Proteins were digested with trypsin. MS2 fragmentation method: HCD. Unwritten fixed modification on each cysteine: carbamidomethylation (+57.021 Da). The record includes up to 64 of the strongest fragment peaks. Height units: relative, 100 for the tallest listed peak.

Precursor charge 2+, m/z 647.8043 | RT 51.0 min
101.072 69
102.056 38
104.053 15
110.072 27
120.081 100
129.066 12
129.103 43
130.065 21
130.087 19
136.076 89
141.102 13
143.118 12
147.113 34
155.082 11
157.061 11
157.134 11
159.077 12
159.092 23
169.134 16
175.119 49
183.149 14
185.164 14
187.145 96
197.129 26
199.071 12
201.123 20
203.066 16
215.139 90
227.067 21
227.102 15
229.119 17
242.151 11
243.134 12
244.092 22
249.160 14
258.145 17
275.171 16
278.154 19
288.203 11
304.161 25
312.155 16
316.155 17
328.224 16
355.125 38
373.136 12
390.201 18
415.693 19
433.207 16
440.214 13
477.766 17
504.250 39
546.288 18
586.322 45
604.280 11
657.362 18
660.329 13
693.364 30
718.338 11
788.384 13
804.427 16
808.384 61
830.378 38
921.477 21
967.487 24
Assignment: SDLFNDVPEMK (0.95)
Modified residues: none
Formula: C56H87N13O20S
Mass error: +2.3 ppm
Matched intensity: 22%
Backbone bonds with an ion: 7 of 10
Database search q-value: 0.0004
Residues the ladder does not order: F4-N5, D6-V7, P8-E9
Peak labels: y1 at 147.113; y2 at 278.154; y4 at 504.250; y6 at 718.338; y10++ at 604.280; b2 at 203.066; b3 at 316.155; y1-H2O at 129.103; y1-NH3 at 130.087; E immonium at 102.056; M immonium at 104.053; F immonium at 120.081
Probably co-isolated: TLIYFAPVDQK [z=2] - b2 at 215.139; y2 at 275.171; b3 at 328.224; y3 at 390.201; y5 at 586.322; y6 at 657.362; y7 at 804.427; y8 at 967.487